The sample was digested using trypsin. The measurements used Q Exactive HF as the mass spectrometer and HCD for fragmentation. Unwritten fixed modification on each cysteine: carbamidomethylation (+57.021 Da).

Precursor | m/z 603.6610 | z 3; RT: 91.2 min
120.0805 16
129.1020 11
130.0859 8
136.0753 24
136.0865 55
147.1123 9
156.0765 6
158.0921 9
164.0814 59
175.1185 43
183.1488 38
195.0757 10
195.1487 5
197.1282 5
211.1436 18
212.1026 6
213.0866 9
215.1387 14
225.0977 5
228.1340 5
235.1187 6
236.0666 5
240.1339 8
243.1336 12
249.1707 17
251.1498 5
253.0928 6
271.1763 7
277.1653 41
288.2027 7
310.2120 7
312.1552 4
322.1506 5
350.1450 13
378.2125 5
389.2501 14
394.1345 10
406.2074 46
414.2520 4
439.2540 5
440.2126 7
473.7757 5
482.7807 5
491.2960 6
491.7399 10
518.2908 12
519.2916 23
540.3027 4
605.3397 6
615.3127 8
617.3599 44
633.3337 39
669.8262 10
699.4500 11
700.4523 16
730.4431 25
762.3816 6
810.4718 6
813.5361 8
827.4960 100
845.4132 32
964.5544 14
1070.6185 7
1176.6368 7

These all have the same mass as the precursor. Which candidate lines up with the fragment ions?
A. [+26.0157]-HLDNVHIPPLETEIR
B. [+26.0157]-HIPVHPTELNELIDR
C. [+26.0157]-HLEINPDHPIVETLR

The peptide is [+26.0157]-HLEINPDHPIVETLR (C). For the b and y ions, the match counts are 5 for A, 3 for B and 18 for C.

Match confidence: 0.90
Identified fragments:
m/z 136.0865: a1
m/z 158.0921: y1-NH3
m/z 164.0814: b1
m/z 175.1185: y1
m/z 183.1488: PI-CO internal
m/z 197.1282: TL-H2O internal
m/z 211.1436: PI internal
m/z 212.1026: NP internal
m/z 213.0866: PD internal
m/z 215.1387: TL internal
m/z 225.0977: DH-CO internal
m/z 228.1340: IN internal
m/z 235.1187: HP internal
m/z 243.1336: LE internal
m/z 249.1707: a2
m/z 253.0928: DH internal
m/z 271.1763: y2-NH3
m/z 277.1653: b2
m/z 288.2027: y2
m/z 310.2120: PIV internal
m/z 350.1450: PDH internal
m/z 378.2125: a3
m/z 389.2501: y3
m/z 406.2074: b3
m/z 414.2520: y7++
m/z 439.2540: PIVE internal
m/z 440.2126: INPD internal
m/z 473.7757: y8-H2O++
m/z 482.7807: y8++
m/z 491.2960: a4
m/z 491.7399: b8++
m/z 518.2908: y4
m/z 519.2916: b4
m/z 540.3027: PIVET internal
m/z 605.3397: a5
m/z 617.3599: y5
m/z 633.3337: b5
m/z 730.4431: y6
m/z 810.4718: y7-NH3
m/z 827.4960: y7
m/z 845.4132: b7
m/z 964.5544: y8
m/z 1176.6368: y10